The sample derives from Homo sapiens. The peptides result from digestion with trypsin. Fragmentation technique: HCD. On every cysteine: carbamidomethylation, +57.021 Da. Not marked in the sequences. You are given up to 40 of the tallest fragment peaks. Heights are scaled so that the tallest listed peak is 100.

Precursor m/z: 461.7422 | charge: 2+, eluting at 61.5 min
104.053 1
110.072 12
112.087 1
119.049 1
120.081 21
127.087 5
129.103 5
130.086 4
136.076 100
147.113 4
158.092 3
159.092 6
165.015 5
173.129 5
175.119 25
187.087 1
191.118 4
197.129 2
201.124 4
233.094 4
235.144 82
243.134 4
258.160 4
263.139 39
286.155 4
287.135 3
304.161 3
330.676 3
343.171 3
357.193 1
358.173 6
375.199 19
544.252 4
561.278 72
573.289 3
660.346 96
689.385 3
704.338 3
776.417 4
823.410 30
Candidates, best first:
- VYVWAER: confident
Mods: none | Elemental formula: C44H63N11O11 | Calculated monoisotopic mass: 921.4709 Da | Mass error: -1.1 ppm | Share of listed intensity explained: 84% | Protein match: Tenascin-N (TNN, Q9UQP3) | Position in protein: 509-515 | Protein's organism: Homo sapiens | Stretches of unproven order: none
Fragment matches:
immonium R-NH3	112.087
immonium Y	136.076
y1-NH3	158.092
immonium W	159.092
y1	175.119
a2	235.144
int VW-CO	258.160
b2	263.139
int VW	286.155
y2-NH3	287.135
y2	304.161
y5²⁺	330.676
int VWA	357.193
y3-NH3	358.173
y3	375.199
y4-NH3	544.252
y4	561.278
y5	660.346
y6	823.410